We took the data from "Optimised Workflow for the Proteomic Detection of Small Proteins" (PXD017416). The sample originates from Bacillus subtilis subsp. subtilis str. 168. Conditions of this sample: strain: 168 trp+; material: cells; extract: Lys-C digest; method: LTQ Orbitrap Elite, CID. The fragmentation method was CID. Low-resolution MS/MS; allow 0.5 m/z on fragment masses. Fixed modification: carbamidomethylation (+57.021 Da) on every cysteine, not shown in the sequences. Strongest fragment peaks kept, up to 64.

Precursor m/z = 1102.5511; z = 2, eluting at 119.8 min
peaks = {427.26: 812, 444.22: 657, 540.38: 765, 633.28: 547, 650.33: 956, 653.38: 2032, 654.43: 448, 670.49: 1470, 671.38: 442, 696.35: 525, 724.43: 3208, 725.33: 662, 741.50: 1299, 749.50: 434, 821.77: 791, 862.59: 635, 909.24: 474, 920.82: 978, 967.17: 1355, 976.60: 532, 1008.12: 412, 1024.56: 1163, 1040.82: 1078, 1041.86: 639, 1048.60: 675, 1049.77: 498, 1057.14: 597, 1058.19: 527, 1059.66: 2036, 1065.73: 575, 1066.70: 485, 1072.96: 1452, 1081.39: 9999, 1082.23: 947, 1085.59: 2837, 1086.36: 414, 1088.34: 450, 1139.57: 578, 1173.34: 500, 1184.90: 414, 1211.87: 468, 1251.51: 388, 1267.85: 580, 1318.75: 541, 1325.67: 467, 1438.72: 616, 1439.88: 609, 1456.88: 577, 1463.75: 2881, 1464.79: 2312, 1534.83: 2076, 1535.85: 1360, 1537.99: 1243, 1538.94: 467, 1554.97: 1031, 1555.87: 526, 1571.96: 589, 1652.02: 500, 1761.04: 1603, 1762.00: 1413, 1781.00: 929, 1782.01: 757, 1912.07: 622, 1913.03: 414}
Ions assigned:
- 650.33: y5
- 749.50: y6
- 862.59: y7
- 976.60: y8
- 1139.57: y9
- 1463.75: y12
- 1534.83: y13
- 1761.04: y15
- 444.22: b3
- 670.49: b5
- 741.50: b6
- 1065.73: b9
- 1554.97: b13
- 633.28: y5-NH3
- 427.26: b3-NH3
- 540.38: b4-NH3
- 653.38: b5-NH3
- 724.43: b6-NH3
- 1048.60: b9-NH3
- 1325.67: b11-NH3
- 1537.99: b13-NH3
- 1652.02: b14-NH3
- 1781.00: b15-NH3
- 1912.07: b16-NH3
- 654.43: b5-NH3 M+1
- 671.38: b5 M+1
- 725.33: b6-NH3 M+1
- 1049.77: b9-NH3 M+1
- 1066.70: b9 M+1
- 1464.79: y12 M+1
- 1535.85: y13 M+1
- 1538.94: b13-NH3 M+1
- 1555.87: b13 M+1
- 1762.00: y15 M+1
- 1782.01: b15-NH3 M+1
- 1913.03: b16-NH3 M+1
ID: (+43.01)-REDLIAPVQYNLVNEMEK, 0.85
PTMs: carbamylation on the N-terminus | Calculated mass: 2203.0943 Da | Bond coverage: 8 of 17 | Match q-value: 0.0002 | Taxon: Bacillus subtilis | Order not shown by the fragments: R1-D3, P7-Q9, N14-K18